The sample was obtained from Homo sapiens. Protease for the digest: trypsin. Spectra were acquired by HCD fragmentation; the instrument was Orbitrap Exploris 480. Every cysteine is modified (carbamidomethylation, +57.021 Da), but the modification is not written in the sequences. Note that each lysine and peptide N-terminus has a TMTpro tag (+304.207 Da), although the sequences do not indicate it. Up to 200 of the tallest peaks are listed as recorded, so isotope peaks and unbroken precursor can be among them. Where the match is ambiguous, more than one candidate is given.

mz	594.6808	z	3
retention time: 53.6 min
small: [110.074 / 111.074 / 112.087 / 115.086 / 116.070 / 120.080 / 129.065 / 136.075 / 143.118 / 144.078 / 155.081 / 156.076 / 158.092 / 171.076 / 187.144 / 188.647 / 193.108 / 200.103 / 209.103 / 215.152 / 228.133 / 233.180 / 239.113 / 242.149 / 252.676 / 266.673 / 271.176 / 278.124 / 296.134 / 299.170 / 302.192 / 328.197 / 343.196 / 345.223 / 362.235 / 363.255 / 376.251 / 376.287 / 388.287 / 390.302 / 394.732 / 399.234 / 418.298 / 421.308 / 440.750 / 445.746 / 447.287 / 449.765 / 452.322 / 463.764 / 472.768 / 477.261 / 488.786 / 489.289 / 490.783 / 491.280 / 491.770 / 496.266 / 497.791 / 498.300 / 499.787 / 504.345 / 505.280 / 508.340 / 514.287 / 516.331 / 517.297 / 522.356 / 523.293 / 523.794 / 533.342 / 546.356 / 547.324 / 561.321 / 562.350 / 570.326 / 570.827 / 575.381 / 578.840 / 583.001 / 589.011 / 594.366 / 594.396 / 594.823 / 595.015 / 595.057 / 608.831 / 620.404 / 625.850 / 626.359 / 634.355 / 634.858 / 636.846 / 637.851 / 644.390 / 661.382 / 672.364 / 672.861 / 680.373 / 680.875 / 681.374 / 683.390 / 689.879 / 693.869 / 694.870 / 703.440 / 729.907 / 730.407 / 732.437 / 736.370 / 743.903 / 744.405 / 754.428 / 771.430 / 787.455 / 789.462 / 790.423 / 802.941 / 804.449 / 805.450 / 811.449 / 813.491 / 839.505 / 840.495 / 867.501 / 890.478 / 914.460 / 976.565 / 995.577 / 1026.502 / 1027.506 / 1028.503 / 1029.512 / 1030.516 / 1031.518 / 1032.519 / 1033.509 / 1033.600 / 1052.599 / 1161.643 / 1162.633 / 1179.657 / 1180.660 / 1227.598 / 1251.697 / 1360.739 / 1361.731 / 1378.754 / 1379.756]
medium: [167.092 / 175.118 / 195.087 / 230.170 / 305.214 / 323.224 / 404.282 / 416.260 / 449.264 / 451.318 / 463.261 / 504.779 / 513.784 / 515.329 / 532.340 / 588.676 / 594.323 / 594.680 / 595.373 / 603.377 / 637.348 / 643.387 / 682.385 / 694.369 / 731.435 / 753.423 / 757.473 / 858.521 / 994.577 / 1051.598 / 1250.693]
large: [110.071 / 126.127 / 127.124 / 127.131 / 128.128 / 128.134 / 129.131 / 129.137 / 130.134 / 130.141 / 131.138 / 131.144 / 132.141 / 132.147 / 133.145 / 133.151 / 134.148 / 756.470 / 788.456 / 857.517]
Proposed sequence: VQAQGHTLQVAGLR 0.99
Formula: C71[13C]7H133N23[15N]2O22; Mass error: -1.5 ppm; Intensity explained: 79%; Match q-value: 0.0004; Protein: Aldehyde dehydrogenase family 16 member A1 (ALDH16A1, Q8IZ83); Residues whose order the peaks leave open: G12-L13
Marked peaks: 110.071 is Imm-H, 111.074 is Imm-H iso1, 112.087 is Imm-R-NH3, 126.127 is tag reporter, 127.124 is tag reporter, 127.131 is tag reporter, 128.128 is tag reporter, 128.134 is tag reporter, 129.065 is int. AG, 129.131 is tag reporter, 129.137 is tag reporter, 130.134 is tag reporter, 130.141 is tag reporter, 131.138 is tag reporter, 131.144 is tag reporter, 132.141 is tag reporter, 132.147 is tag reporter, 133.145 is tag reporter, 133.151 is tag reporter, 134.148 is tag reporter, 158.092 is y1-NH3, 167.092 is int. GH-CO, 175.118 is y1, 195.087 is int. GH, 200.103 is int. QA, 228.133 is int. QV, 239.113 is int. HT, 242.149 is int. LQ, 271.176 is y2-NH3, 278.124 is int. GHT-H2O, 296.134 is int. GHT, 299.170 is int. QVA, 305.214 is whole tag, 328.197 is y3-NH3, 343.196 is int. TLQ, 345.223 is y3, 376.287 is a1, 399.234 is y4-NH3, 404.282 is b1, 416.260 is y4, 463.261 is b6^2, 463.764 is b6^2 iso1, 488.786 is y9-H2O^2, 489.289 is y9-H2O^2 iso1, 497.791 is y9^2, 498.300 is y5-NH3, 504.345 is a2, 504.779 is b7-H2O^2, 505.280 is b7-H2O^2 iso1, 513.784 is b7^2, 514.287 is b7^2 iso1, 515.329 is y5, 516.331 is y5 iso1, 517.297 is y10-H2O^2, 532.340 is b2, 533.342 is b2 iso1, 561.321 is b8-H2O^2, 570.326 is b8^2, 570.827 is b8^2 iso1, 575.381 is a3, 588.676 is parent-H2O^3, 589.011 is parent-H2O^3 iso1, 594.680 is parent^3, 595.015 is parent^3 iso1, 603.377 is b3, 625.850 is y12^2, 626.359 is y6-NH3, 634.355 is b9^2, 634.858 is b9^2 iso1, 643.387 is y6, 644.390 is y6 iso1, 680.875 is y13-H2O^2, 681.374 is y13-H2O^2 iso1, 689.879 is y13^2, 703.440 is a4, 731.435 is b4, 732.437 is b4 iso1, 756.470 is y7, 757.473 is y7 iso1, 771.430 is b5-NH3, 788.456 is b5, 789.462 is b5 iso1, 839.505 is y8-H2O, 840.495 is y8-NH3, 857.517 is y8, 858.521 is y8 iso1, 976.565 is y9-H2O, 994.577 is y9, 995.577 is y9 iso1, 1051.598 is y10, 1052.599 is y10 iso1, 1161.643 is y11-H2O, 1162.633 is y11-NH3, 1179.657 is y11, 1180.660 is y11 iso1, 1250.693 is y12, 1251.697 is y12 iso1, 1360.739 is y13-H2O, 1361.731 is y13-NH3, 1378.754 is y13, 1379.756 is y13 iso1